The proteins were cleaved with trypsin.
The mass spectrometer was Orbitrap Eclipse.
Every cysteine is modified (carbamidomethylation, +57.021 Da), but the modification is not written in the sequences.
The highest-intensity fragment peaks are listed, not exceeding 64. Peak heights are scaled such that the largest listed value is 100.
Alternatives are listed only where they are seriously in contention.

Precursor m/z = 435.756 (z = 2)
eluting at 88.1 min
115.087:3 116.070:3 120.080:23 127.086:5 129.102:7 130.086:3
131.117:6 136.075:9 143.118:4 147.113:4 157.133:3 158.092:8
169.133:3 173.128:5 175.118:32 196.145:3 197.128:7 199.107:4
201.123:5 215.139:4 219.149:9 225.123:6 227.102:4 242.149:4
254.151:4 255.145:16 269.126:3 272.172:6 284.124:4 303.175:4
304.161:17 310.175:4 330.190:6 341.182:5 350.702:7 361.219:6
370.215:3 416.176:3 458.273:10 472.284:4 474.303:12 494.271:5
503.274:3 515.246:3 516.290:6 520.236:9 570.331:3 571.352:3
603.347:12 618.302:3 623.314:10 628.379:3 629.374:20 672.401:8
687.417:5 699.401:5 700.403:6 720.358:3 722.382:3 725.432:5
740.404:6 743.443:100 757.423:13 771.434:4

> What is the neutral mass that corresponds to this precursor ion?
The calculation (m/z − 1.00728) × 2 returns 869.497 Da.

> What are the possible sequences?
LGPELSVR
Reliability: 99%

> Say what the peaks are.
a2 143.12; y1-NH3 158.09; y1 175.12; GPE internal 284.12; y6^2 350.70; y3 361.22; y4 474.30; y5 603.35; y6 700.40; y7-NH3 740.40; y7 757.42

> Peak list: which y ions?
y1, y3, y4, y5, y6 and y7.

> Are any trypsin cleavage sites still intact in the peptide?
No site was missed.